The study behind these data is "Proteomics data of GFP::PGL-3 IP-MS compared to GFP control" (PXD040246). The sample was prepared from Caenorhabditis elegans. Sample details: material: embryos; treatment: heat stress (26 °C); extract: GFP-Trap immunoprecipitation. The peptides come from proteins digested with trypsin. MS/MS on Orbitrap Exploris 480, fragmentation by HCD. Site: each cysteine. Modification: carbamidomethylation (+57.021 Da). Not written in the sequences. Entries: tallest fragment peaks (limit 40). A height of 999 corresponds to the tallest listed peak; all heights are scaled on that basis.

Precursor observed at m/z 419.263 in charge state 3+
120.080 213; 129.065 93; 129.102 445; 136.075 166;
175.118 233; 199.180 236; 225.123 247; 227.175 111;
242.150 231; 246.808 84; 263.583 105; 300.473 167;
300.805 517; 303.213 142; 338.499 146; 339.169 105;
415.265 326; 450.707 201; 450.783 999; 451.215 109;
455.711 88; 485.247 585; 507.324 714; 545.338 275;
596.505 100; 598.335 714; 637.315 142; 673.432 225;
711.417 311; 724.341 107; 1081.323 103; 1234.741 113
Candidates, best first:
1. [+42.0106]-SLLAGVKLEKR (99%)
Modifications: acetylation on the N-terminus
Formula: C56H102N16O16
Share of listed intensity explained: 41%
Bonds covered: 7 of 10
Protein's organism: Caenorhabditis elegans
Fragment assignments:
mz,ion
175.12,y_1
303.21,y_2
545.34,y_4
673.43,y_5
415.27,y_7^2
450.78,y_8^2
507.32,y_9^2
225.12,b_2-18
242.15,int. LAG